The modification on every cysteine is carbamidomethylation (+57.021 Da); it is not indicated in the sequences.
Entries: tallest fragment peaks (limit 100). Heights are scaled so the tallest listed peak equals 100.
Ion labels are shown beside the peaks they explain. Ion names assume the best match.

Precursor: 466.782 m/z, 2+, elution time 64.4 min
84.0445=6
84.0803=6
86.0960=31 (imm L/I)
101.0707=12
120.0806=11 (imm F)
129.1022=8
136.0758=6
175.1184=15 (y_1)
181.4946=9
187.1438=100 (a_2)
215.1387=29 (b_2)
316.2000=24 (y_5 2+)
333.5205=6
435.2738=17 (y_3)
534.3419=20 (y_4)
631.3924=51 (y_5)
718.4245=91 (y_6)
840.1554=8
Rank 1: TLSPVLFR
Assignment confidence: 0.99
Formula: C44H73N11O11
Calculated monoisotopic mass: 931.5491 Da
Matched intensity: 86%
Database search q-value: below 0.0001
Protein: Immune mapped protein 2 N-terminal domain-containing protein (TGME49_227030, A0A125YJ56)
Observed mass: 931.549 Da

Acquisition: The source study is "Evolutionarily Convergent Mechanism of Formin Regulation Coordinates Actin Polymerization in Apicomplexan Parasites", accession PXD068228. The biological material was derived from Toxoplasma gondii ME49. The sample: strain: ME49; extract: in-gel tryptic digest. Digest: trypsin. Mass spectrometer: Orbitrap Eclipse.